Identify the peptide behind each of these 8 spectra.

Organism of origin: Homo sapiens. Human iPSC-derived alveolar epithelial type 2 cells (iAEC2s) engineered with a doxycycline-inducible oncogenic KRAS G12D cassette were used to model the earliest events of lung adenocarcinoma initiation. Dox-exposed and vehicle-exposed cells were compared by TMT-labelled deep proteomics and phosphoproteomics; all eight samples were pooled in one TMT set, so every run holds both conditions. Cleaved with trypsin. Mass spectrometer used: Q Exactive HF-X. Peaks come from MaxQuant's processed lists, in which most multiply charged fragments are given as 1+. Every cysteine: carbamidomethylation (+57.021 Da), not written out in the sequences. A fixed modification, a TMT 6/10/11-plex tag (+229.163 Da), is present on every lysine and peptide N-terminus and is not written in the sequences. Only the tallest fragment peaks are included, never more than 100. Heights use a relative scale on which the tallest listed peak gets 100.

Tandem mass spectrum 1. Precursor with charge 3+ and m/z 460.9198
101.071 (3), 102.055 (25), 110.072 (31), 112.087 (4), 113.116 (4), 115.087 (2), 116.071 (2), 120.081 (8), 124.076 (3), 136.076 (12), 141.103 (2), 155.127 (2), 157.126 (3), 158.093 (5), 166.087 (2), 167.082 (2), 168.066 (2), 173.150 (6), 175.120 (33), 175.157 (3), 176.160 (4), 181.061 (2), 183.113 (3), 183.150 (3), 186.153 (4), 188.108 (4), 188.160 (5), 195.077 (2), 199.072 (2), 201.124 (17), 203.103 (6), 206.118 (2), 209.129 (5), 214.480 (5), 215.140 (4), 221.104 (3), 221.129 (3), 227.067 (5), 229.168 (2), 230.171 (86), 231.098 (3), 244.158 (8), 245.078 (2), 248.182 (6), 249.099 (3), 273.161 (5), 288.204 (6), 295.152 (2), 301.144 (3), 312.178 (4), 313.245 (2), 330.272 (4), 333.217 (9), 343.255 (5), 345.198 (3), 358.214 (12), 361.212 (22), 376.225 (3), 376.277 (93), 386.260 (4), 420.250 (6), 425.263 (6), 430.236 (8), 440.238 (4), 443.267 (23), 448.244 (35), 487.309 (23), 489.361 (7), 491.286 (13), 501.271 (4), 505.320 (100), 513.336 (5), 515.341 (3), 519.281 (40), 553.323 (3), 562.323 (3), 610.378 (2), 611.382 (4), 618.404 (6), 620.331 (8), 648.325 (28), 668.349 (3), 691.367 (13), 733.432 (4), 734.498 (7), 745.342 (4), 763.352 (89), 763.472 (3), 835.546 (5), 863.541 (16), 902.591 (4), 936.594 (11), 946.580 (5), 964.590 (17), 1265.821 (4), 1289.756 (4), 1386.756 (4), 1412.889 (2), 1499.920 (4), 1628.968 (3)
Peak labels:
102.055,Imm-E
227.067,internal-ED-H2O
230.171,whole tag
244.158,y2-H2O^2+
245.078,internal-ED
333.217,a1
358.214,y4-H2O^2+
361.212,b1
376.277,y1
420.250,a2
430.236,b2-H2O
448.244,b2
487.309,y2-H2O
491.286,a3
501.271,b3-H2O
505.320,y2
519.281,b3
618.404,y3
620.331,a4
648.325,b4
733.432,y4
745.342,b5-H2O
763.352,b5
Peptide matches:
#1 MSAEDIEK, 99%
Molecular formula: C53[13C]8H103N11[15N]2O20S; Explained intensity: 60%

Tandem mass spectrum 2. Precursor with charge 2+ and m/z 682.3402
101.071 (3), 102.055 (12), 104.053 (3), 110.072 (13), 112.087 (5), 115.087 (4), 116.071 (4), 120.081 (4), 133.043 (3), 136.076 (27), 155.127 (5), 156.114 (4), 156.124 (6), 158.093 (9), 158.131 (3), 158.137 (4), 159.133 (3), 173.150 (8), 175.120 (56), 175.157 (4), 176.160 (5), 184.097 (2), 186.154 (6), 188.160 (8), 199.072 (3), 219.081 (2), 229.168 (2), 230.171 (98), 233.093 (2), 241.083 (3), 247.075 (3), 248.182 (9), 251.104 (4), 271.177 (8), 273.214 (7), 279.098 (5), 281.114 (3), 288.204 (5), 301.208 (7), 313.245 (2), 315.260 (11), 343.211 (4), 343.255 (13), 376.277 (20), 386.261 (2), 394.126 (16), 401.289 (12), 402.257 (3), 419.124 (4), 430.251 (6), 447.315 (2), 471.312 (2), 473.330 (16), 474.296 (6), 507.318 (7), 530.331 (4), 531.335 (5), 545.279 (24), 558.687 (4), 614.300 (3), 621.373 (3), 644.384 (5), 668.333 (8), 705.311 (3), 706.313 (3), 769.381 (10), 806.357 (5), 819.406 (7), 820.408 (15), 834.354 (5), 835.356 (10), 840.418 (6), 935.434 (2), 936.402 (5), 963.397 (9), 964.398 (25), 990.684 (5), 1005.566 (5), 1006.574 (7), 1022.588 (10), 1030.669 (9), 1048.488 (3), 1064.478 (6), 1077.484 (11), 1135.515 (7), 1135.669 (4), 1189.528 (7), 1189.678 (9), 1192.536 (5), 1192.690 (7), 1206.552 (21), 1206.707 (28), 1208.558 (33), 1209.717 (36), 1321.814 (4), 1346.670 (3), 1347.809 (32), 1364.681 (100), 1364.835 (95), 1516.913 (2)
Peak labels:
102.055,Imm-E
112.087,Imm-R-NH3
133.043,Imm-C(cam)
158.093,y1-NH3
175.120,y1
230.171,whole tag
271.177,y2-NH3
273.214,a1
288.204,y2
301.208,b1
401.289,y3
402.257,a2
430.251,b2
530.331,y4
545.279,b3
705.311,b4
806.357,a5
819.406,y6
834.354,b5
963.397,b6
Peptide matches:
#1 AEDCEELLR, 90%
Molecular formula: C53[13C]4H95N14[15N]O21S; Explained intensity: 26%; Protein's organism: Homo sapiens

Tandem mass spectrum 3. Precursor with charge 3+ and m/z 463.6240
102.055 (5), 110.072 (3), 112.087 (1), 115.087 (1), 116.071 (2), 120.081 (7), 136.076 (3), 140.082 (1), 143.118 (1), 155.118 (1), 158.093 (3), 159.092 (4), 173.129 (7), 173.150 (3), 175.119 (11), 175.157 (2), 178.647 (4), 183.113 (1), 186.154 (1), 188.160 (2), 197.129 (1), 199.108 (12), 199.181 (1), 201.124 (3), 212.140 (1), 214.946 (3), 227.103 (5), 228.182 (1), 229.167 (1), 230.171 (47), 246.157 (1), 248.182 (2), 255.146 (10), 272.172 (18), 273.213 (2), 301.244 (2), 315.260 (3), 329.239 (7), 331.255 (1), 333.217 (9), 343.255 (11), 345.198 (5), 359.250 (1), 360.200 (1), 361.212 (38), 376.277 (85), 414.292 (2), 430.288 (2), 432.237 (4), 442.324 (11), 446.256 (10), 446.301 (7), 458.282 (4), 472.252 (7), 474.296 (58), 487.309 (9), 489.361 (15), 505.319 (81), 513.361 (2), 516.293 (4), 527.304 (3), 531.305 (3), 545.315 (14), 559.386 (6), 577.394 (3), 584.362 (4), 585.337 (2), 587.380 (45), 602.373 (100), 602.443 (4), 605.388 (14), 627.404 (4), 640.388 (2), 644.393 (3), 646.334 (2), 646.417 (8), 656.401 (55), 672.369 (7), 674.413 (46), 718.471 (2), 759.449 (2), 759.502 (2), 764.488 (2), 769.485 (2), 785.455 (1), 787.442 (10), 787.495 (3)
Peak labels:
102.055,Imm-E
173.129,internal-LS-CO
183.113,internal-LS-H2O
199.108,internal-PE-CO
201.124,internal-LS
227.103,internal-PE
230.171,whole tag
333.217,a1
359.250,y1-NH3
361.212,b1
376.277,y1
446.301,a2
474.296,b2
487.309,y2-H2O
505.319,y2
559.386,a3
584.362,y3-H2O
587.380,b3
602.373,y3
646.417,a4
656.401,b4-H2O
674.413,b4
759.502,a5
769.485,b5-H2O
785.455,y5-NH3
787.495,b5
Peptide matches:
#1 MLLSLPEK, 99%
Molecular formula: C58[13C]8H115N11[15N]2O16S; Explained intensity: 71%; Protein's organism: Homo sapiens

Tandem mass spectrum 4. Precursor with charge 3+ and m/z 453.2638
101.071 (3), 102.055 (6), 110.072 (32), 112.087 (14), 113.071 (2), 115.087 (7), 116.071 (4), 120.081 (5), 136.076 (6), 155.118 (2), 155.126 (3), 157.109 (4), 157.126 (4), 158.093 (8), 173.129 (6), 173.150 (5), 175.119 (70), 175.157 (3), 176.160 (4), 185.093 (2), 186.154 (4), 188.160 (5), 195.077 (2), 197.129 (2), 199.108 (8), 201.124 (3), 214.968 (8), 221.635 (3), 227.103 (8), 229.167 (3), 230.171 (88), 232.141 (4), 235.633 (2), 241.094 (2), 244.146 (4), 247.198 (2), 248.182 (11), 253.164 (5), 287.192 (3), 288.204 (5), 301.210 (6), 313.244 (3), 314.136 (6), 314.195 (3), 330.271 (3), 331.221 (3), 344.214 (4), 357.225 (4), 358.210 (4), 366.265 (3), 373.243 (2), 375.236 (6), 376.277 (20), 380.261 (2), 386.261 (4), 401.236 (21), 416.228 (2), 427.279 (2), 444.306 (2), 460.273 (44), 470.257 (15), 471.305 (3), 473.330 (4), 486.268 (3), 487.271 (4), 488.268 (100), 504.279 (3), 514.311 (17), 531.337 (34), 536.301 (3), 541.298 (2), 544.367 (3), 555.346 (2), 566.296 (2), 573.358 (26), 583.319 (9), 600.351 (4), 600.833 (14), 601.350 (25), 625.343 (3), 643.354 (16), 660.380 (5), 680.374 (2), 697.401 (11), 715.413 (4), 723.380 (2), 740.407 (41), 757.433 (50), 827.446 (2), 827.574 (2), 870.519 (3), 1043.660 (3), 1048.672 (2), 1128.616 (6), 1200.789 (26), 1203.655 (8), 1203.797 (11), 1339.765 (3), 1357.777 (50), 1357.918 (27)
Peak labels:
102.055,Imm-E
112.087,Imm-R-NH3
157.109,y1-H2O
158.093,y1-NH3
173.129,internal-SL-CO
175.119,y1
199.108,internal-PE-CO
201.124,internal-SL
227.103,internal-PE
230.171,whole tag
287.192,b1
314.136,internal-PES
314.195,y2-NH3
331.221,y2
344.214,b2
357.225,internal-SLR
373.243,a3
401.236,b3
427.279,y3-NH3
444.306,y3
460.273,a4
470.257,b4-H2O
486.268,internal-ESLR
488.268,b4
514.311,y4-NH3
531.337,y4
536.301,y10^2+
573.358,a5
583.319,internal-PESLR
601.350,b5
643.354,y5-NH3
660.380,y5
740.407,y6-NH3
757.433,y6
827.446,b7
870.519,y7
1357.777,p
Peptide matches:
#1 GGGSLPESLRR, 99%
Molecular formula: C54[13C]4H101N18[15N]O18; Explained intensity: 67%; Protein's organism: Homo sapiens

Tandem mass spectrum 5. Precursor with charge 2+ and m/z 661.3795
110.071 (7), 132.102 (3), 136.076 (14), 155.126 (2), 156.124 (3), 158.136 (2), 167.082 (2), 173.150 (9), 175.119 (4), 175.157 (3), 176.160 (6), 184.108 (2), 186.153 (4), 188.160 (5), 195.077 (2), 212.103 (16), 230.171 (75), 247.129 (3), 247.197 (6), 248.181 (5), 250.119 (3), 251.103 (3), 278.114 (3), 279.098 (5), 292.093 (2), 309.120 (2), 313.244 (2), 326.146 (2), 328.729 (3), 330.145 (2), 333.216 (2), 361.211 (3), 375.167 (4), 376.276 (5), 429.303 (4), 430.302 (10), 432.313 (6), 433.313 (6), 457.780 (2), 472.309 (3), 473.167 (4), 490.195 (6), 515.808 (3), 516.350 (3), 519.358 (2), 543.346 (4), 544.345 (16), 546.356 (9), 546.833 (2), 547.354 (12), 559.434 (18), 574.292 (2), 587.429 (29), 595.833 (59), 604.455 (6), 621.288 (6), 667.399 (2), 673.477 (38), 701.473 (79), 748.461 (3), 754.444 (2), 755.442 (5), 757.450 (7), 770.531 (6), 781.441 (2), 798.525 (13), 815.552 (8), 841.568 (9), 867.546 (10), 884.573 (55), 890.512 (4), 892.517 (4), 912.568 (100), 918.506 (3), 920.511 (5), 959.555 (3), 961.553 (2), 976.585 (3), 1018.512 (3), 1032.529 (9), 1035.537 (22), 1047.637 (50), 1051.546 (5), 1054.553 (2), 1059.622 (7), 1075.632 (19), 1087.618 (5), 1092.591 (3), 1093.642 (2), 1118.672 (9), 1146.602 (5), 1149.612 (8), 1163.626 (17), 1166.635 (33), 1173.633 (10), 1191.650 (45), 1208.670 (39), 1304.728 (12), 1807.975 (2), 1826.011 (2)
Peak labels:
132.102,y1
136.076,Imm-Y
230.171,whole tag
247.129,y2
326.146,internal-NPN
375.167,internal-PNY
490.195,internal-PNYD
559.434,a1
587.429,b1
595.833,b6^2+
621.288,y5
673.477,a2
701.473,b2
770.531,a3
798.525,b3
884.573,a4
912.568,b4
1047.637,a5
1075.632,b5
1173.633,b6-NH3
Peptide matches:
#1 KNPNYDL, 95%
Molecular formula: C54[13C]8H98N12[15N]2O17; Explained intensity: 54%; Protein's organism: Homo sapiens

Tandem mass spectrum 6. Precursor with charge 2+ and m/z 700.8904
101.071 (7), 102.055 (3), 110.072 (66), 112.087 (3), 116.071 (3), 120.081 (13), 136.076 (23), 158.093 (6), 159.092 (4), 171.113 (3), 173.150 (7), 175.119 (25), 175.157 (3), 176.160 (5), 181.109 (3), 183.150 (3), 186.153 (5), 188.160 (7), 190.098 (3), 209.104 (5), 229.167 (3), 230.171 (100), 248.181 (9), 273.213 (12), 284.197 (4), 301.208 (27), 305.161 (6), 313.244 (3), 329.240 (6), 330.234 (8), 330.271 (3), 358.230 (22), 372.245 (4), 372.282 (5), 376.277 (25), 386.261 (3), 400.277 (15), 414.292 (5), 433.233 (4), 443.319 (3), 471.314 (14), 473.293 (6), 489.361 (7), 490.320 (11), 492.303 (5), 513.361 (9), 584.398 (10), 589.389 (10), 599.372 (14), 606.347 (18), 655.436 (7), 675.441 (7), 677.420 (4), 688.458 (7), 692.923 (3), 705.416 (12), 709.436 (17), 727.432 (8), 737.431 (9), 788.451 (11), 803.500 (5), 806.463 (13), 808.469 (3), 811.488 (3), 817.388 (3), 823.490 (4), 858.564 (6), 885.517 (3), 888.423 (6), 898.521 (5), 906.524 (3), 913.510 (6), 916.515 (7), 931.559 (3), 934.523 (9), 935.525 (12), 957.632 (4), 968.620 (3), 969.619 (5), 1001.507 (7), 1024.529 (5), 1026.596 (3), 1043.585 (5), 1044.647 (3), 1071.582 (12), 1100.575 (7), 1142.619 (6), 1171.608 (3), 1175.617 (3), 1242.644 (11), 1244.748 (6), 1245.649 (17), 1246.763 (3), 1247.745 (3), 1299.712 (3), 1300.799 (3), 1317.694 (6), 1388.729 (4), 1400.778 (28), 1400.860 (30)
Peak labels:
112.087,Imm-R-NH3
120.081,Imm-F
136.076,Imm-Y
158.093,y1-NH3
175.119,y1
230.171,whole tag
273.213,a1
284.197,internal-VLA
301.208,b1
305.161,y2-NH3
372.282,a2
400.277,b2
513.361,b3
584.398,b4
655.436,b5
811.488,b7-H2O
817.388,y7
888.423,y8
898.521,b8-H2O
1001.507,y9
1100.575,y10
1400.778,p
Peptide matches:
#1 AVLAASSSYFR, 99%
Molecular formula: C61[13C]4H102N15[15N]O18; Explained intensity: 35%; Protein's organism: Homo sapiens

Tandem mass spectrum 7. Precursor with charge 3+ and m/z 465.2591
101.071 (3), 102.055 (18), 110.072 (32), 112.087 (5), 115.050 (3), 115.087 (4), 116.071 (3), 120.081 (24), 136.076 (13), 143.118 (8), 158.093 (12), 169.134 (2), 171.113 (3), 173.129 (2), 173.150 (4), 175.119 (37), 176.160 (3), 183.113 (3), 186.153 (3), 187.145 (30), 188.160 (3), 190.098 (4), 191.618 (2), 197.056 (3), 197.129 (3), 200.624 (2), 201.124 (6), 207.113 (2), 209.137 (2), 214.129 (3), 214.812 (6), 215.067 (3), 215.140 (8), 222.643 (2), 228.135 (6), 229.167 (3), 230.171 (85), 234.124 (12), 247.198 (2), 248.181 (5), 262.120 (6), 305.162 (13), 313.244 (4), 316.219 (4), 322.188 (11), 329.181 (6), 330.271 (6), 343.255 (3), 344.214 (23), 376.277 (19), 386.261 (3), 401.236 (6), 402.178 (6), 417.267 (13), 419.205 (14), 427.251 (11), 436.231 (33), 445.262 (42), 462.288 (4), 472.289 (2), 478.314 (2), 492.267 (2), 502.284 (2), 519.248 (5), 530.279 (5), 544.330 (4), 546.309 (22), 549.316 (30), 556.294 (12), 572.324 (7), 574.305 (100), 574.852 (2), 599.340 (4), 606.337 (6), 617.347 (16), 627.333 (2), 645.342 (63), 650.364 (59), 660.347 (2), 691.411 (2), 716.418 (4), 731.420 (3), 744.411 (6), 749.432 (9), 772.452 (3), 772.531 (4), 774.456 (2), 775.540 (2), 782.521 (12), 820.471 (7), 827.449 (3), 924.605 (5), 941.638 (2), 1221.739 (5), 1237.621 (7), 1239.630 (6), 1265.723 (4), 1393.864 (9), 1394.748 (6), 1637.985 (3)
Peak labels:
102.055,Imm-E
112.087,Imm-R-NH3
120.081,Imm-F
143.118,internal-AV-CO
158.093,y1-NH3
171.113,internal-AV
173.129,internal-VT-CO
175.119,y1
183.113,internal-VT-H2O
187.145,internal-TL-CO
197.129,internal-TL-H2O
201.124,internal-VT
215.140,internal-TL
228.135,internal-LN
230.171,whole tag
234.124,internal-NF-CO
262.120,internal-NF
305.162,y2-NH3
316.219,a1
322.188,y2
329.181,internal-TLN
344.214,b1
417.267,a2
419.205,y3-NH3
427.251,b2-H2O
436.231,y3
445.262,b2
546.309,a3
549.316,y4
556.294,b3-H2O
574.305,b3
617.347,a4
627.333,b4-H2O
645.342,b4
650.364,y5
716.418,a5
731.420,y6-H2O
744.411,b5
749.432,y6
820.471,y7
827.449,b6-H2O
Peptide matches:
#1 NTEAVTLNFR, 99%
Molecular formula: C58[13C]4H101N16[15N]O19; Explained intensity: 74%; Protein's organism: Homo sapiens

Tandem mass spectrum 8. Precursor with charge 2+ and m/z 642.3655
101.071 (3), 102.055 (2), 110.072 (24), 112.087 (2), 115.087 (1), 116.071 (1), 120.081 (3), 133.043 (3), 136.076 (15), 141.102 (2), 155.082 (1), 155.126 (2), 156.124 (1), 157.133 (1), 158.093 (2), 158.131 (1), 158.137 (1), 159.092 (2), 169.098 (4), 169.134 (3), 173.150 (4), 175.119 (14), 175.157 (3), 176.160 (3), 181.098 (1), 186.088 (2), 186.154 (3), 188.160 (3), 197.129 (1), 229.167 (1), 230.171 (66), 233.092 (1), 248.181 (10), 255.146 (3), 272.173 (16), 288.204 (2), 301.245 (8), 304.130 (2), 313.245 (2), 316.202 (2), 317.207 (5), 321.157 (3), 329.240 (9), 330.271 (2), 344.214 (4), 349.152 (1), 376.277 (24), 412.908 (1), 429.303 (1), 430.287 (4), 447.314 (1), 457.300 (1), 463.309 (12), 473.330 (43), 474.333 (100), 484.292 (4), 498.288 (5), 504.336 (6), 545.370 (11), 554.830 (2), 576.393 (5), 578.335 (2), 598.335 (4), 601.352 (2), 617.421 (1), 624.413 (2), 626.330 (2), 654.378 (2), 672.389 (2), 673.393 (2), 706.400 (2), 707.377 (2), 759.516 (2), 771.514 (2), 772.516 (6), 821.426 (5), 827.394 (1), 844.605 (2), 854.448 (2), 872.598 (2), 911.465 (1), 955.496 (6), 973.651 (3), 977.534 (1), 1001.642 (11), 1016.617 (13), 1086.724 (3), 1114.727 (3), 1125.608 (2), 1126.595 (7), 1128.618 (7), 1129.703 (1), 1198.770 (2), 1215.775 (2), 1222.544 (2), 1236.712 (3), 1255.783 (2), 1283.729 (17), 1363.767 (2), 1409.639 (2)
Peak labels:
102.055,Imm-E
120.081,Imm-F
230.171,whole tag
301.245,a1
329.240,b1
376.277,y1
430.287,b2
463.309,y2
578.335,y3
706.400,b4
707.377,y4
821.426,b5
854.448,y5
955.496,y6
1283.729,p
Peptide matches:
#1 VTFEDSK, 90%
Molecular formula: C52[13C]8H96N10[15N]2O18; Explained intensity: 27%; Protein's organism: Homo sapiens